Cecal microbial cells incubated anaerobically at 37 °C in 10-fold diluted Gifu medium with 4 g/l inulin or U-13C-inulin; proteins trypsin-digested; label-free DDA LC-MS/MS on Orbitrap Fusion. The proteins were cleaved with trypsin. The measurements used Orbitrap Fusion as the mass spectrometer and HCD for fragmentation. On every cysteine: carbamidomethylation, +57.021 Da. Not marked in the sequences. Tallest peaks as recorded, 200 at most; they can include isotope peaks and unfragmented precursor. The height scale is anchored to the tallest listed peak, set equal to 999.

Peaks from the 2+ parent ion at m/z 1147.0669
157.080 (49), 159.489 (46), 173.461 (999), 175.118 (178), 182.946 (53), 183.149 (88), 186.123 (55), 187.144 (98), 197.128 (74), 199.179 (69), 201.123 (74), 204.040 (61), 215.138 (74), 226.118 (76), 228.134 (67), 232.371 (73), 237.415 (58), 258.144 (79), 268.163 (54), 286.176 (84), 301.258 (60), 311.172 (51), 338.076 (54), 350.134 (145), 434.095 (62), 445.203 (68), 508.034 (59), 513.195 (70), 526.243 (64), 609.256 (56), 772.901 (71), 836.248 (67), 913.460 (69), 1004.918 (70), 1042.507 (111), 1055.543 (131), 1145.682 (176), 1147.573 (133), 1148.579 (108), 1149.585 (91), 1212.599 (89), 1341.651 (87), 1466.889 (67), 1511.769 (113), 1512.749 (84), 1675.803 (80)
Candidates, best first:
1) TIAFGEYGLEAVESHWITNR	0.90
Modified residues: none | Molecular formula: C104H153N27O32 | Precursor neutral mass: 2292.119 Da
Labelled peaks: 175.118 -> y1, 350.134 -> int(GEY), 1511.769 -> y13, 1042.507 -> y8, 187.144 -> a2, 1212.599 -> y10, 1341.651 -> y11, 286.176 -> b3, 197.128 -> b2-H2O, 215.138 -> b2, 913.460 -> y7, 268.163 -> b3-H2O